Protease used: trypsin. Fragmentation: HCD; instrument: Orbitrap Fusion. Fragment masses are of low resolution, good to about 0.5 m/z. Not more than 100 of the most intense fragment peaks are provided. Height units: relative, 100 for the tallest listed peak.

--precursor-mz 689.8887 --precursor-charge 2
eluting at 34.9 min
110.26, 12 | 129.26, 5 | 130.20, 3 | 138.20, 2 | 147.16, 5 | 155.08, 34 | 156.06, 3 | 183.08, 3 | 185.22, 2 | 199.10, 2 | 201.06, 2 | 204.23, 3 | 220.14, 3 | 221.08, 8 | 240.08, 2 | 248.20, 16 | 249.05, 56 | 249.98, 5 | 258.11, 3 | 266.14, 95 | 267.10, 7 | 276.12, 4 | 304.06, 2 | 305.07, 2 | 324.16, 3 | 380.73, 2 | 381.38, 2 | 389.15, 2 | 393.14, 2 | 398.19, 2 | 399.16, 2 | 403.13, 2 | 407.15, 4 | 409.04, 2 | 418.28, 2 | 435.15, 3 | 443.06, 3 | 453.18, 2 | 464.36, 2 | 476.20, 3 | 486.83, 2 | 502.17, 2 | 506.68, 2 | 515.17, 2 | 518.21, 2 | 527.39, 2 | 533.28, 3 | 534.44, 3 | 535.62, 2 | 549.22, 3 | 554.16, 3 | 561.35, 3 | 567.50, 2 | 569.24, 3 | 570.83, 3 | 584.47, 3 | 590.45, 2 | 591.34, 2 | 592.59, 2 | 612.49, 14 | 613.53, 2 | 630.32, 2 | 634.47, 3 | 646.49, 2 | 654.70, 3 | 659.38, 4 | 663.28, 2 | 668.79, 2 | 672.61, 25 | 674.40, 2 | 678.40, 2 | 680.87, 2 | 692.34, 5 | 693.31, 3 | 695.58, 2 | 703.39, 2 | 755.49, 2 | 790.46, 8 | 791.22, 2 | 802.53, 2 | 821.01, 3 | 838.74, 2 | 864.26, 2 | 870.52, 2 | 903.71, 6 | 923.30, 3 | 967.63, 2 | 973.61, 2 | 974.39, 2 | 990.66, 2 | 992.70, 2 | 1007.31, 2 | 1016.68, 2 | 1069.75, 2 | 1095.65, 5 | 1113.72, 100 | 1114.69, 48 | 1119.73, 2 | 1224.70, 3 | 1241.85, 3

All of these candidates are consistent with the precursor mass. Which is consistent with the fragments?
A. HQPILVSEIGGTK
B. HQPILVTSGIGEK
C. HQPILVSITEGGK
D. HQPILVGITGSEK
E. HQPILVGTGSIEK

E, peptide HQPILVGTGSIEK.

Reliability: confident
Peak identities:
y1+: 147.16
b2-H2O+: 248.20
b2-NH3+: 249.05
y2-H2O+: 258.11
b2+: 266.14
y2+: 276.12
y3+: 389.15
y5+: 533.28
a5+: 561.35
y12-H2O++: 612.49
y6+: 634.47
y8+: 790.46
y11-H2O+: 1095.65
y11+: 1113.72
y11+ iso1: 1114.69
y12-NH3+: 1224.70
y12+: 1241.85